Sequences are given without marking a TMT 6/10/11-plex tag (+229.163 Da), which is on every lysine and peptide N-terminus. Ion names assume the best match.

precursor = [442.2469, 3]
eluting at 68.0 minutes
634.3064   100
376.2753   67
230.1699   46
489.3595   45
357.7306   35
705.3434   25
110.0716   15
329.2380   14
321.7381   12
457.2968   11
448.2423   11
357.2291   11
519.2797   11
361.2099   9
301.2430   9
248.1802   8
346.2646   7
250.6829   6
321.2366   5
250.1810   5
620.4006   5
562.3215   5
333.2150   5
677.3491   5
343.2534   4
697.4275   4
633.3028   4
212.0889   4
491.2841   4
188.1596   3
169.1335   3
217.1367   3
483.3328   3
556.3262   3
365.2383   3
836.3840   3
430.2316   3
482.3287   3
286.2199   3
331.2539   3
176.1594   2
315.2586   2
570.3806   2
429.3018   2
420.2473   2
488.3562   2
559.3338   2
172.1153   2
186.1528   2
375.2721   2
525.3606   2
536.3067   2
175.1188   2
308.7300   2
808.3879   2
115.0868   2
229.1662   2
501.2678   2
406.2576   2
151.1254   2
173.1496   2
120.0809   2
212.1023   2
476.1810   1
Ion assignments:
634.3064: b4
376.2753: y1
230.1699: intact tag
489.3595: y2
705.3434: b5
448.2423: b2
519.2797: b3
361.2099: b1
620.4006: y3
333.2150: a1
677.3491: a5
491.2841: a3
836.3840: b6
430.2316: b2-18
420.2473: a2
808.3879: a6
501.2678: b3-18
ID: MSADAMLK (prob. 0.99)
Mods: only the fixed ones; Intensity explained: 60%; Cleavages seen: 7 of 7; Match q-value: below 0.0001; Neutral mass: 1323.719 Da; Order not shown by the fragments: none

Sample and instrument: Organism: Equus caballus. The sample: strain: Thoroughbred; material: gluteus medius muscle; mixed groups: 5 RER-susceptible and 5 control horses in one TMT11 multiplex. Digestion protease: trypsin. The measurements were made on Q Exactive HF.